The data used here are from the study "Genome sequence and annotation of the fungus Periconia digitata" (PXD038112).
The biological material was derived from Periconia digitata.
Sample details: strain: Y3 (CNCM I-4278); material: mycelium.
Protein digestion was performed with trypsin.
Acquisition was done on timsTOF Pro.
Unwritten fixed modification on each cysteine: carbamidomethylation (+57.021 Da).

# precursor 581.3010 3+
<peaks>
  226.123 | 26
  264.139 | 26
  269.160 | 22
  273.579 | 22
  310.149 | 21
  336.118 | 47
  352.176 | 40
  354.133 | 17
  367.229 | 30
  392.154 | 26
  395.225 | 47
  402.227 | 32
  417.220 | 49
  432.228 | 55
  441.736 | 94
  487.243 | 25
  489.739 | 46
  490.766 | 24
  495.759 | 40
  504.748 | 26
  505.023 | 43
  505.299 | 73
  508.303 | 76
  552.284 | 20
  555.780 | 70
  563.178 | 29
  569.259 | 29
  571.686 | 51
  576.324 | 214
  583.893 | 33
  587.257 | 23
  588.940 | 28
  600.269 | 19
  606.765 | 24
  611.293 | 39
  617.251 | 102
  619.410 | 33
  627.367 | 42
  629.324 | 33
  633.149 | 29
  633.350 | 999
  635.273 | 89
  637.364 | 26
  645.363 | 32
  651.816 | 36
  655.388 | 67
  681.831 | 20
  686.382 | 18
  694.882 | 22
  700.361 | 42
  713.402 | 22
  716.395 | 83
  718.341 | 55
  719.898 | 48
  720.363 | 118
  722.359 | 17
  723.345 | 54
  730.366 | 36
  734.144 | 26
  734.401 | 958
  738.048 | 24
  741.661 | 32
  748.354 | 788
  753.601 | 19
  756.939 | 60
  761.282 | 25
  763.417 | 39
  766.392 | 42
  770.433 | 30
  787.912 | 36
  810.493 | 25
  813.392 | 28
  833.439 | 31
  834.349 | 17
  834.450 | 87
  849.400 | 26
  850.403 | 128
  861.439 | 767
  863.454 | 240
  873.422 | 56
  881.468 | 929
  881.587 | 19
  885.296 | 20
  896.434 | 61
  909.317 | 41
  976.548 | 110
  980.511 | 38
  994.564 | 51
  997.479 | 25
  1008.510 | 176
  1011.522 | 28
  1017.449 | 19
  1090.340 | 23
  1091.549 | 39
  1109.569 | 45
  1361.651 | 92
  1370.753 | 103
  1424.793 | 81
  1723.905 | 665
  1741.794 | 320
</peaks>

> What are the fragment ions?
m/z 633.350: y7
m/z 734.401: y8
m/z 881.468: y9
m/z 748.354: b7
m/z 861.439: b8
m/z 863.454: y9-H2O
m/z 576.324: y6
m/z 1008.510: b9
m/z 720.363: a7
m/z 976.548: y10-H2O
m/z 1370.753: y14-H2O
m/z 635.273: b6
m/z 716.395: y8-H2O
m/z 505.299: y5
m/z 432.228: y9-H2O 2+
m/z 994.564: y10
m/z 395.225: internal PPSL
m/z 1109.569: b10
m/z 495.759: b9-H2O 2+
m/z 1091.549: b10-H2O
m/z 763.417: y15 2+
m/z 980.511: a9
m/z 504.748: b9 2+
m/z 637.364: y13-H2O 2+
m/z 694.882: y14 2+
m/z 686.382: y14-NH3 2+
m/z 354.133: b3

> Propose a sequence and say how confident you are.
SEHPPSLIFTGATASVK, 99%

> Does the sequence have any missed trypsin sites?
No site was missed.

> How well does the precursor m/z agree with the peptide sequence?
The theoretical value, m/z 581.3088, yields a relative error of -13.5 ppm.

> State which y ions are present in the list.
y5, y6, y7, y8, y9, y10, y14 and y15.